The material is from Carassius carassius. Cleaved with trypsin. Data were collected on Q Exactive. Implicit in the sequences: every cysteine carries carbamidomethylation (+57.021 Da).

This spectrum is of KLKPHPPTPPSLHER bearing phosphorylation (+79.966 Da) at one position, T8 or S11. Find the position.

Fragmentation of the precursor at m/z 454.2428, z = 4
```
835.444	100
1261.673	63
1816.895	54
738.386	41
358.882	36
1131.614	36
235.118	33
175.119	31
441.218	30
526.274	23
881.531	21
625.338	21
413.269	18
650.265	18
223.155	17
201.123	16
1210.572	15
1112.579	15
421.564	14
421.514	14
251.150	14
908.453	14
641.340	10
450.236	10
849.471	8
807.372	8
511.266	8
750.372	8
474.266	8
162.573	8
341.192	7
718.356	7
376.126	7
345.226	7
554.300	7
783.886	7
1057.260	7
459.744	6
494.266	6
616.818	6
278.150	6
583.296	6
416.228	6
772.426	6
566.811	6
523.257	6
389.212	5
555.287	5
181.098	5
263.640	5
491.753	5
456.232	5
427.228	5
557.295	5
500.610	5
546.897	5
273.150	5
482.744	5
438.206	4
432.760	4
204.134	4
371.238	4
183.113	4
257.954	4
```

Putting the modification on T8 matches y(5) at 641.340, y(6) at 738.386 and y(7) at 835.444; putting it on S11 does not. The peptide is KLKPHPPT(ph)PPSLHER, with the modification on T8.

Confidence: high
Ions assigned: y(1) 175.119 | internal PPT(ph) 376.126 | y(3) 441.218 | y(8)-H3PO4++ 459.744 | y(4) 554.300 | y(11)-H3PO4++ 625.338 | y(5) 641.340 | y(6) 738.386 | y(7) 835.444 | b(8)-H3PO4 881.531 | y(10)-H3PO4 1112.579 | y(10) 1210.572